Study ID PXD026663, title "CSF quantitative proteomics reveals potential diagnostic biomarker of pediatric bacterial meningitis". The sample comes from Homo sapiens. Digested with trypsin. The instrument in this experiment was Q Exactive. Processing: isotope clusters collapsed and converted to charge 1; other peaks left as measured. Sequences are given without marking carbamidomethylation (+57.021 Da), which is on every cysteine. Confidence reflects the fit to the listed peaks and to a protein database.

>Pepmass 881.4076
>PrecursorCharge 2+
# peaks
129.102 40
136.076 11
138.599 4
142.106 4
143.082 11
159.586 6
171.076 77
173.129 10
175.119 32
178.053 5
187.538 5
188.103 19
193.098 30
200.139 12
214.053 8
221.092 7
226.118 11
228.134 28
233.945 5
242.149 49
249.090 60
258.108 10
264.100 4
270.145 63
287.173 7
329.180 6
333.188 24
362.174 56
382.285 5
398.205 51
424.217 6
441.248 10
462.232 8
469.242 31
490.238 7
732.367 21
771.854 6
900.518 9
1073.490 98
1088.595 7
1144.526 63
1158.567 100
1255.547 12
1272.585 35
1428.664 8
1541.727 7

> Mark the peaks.
175.119: y1
732.367: y5
1073.490: y8
1144.526: y9
1428.664: y12
1541.727: y13
221.092: b2
1272.585: b12
1255.547: b12-NH3
193.098: a2
270.145: internal P(+15.99)GV
398.205: internal P(+15.99)GVQ
469.242: internal P(+15.99)GVQA
136.076: Imm-Y

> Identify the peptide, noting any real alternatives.
GYP(+15.99)GVQAPEDLEWER [90%]

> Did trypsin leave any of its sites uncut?
No missed cleavages.